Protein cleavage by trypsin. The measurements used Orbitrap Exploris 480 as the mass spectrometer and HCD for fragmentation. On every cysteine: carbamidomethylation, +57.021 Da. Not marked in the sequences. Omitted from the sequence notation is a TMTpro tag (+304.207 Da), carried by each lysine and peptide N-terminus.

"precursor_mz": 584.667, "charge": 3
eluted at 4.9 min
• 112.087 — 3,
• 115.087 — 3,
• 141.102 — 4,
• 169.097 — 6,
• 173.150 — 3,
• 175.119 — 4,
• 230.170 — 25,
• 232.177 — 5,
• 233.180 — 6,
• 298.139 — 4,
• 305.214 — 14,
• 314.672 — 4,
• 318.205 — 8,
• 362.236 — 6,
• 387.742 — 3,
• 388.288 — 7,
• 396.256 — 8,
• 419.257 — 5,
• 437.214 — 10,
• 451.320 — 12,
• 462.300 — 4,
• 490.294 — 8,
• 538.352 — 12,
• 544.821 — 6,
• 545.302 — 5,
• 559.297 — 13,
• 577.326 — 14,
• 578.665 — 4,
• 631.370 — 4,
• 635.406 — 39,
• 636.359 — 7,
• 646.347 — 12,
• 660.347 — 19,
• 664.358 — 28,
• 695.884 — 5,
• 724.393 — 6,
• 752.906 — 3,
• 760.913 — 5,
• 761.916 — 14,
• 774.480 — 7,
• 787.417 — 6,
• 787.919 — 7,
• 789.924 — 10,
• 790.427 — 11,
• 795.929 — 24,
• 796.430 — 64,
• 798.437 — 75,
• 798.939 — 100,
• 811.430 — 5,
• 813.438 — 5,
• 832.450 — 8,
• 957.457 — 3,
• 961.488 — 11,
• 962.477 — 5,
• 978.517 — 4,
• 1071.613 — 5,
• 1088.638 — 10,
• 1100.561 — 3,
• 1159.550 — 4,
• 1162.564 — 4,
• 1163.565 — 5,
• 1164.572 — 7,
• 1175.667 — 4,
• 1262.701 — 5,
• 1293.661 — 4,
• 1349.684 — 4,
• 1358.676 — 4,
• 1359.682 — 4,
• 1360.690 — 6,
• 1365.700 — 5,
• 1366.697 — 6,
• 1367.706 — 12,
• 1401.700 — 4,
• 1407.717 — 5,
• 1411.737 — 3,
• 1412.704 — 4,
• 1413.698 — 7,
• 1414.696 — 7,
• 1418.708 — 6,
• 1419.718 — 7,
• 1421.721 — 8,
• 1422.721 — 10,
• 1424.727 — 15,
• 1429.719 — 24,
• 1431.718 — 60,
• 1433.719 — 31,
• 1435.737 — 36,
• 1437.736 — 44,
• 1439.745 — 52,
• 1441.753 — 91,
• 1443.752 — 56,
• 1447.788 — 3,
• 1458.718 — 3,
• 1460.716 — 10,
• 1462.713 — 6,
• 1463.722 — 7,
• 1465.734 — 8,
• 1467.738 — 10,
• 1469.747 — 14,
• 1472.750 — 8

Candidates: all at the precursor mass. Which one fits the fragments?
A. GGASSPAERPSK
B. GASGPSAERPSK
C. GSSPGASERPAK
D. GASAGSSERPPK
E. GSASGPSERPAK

Option A: GGASSPAERPSK.

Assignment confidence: very high, 99%
Annotated peaks: Imm-R-NH3 at 112.087 | intact tag at 305.214 | y3^2 at 318.205 | b1 at 362.236 | y4-NH3^2 at 387.742 | y4^2 at 396.256 | b2 at 419.257 | y1 at 451.320 | a3 at 462.300 | b3 at 490.294 | y2 at 538.352 | y7^2 at 544.821 | b9^2 at 559.297 | b4 at 577.326 | prec-H2O^3 at 578.665 | y3 at 635.406 | a5 at 636.359 | b5-H2O at 646.347 | b5 at 664.358 | y11^2 at 695.884 | y4-NH3 at 774.480 | b7 at 832.450 | b8 at 961.488 | y7-NH3 at 1071.613 | y7 at 1088.638 | b9-NH3 at 1100.561 | y8 at 1175.667 | y9 at 1262.701